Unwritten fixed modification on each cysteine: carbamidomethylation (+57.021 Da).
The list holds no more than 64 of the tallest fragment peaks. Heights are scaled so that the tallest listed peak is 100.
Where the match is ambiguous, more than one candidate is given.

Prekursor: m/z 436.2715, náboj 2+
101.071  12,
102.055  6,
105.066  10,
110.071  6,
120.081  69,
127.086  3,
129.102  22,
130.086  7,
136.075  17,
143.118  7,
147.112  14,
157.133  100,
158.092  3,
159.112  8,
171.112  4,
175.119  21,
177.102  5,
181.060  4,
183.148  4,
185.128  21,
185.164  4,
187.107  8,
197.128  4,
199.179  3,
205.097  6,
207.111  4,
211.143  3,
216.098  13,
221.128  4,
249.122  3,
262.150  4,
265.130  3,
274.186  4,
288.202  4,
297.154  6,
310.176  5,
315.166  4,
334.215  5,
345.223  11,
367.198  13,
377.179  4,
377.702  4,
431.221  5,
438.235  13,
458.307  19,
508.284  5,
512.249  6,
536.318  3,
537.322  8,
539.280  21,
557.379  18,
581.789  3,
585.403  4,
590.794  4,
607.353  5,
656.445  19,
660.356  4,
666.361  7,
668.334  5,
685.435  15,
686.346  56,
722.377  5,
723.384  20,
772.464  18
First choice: VSQVLGLR
Posterior probability: 99%
Modifications: none
Formula: C38H70N12O11
Error: -0.3 ppm
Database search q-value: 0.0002
Protein match: DDHD domain-containing protein (AXG93_1774s1390, A0A176W1X4)
Protein positions: 388-395
Protein's organism: Marchantia polymorpha
Observed mass: 870.528 Da
Residues whose order the peaks leave open: none
Identified fragments: 175.119 [y1]; 288.202 [y2]; 345.223 [y3]; 458.307 [y4]; 557.379 [y5]; 685.435 [y6]; 772.464 [y7]; 187.107 [b2]; 315.166 [b3]; 158.092 [y1-NH3]; 297.154 [b3-H2O]; 159.112 [a2]; 101.071 [imm(Q)]

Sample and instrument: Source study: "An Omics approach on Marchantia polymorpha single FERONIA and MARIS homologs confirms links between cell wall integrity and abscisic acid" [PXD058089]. The biological source of the sample is Marchantia polymorpha. Recorded for this sample: run type: fraction series; material: thallus with rhizoids; pooled conditions: Tak-1, Tak-2, Mpfer-1, Mpmri-1; extract: strong cation exchange fractionation; fraction: SCX fraction 8. Digestion was done with trypsin. The instrument was Q Exactive Plus, and the fragmentation method was HCD.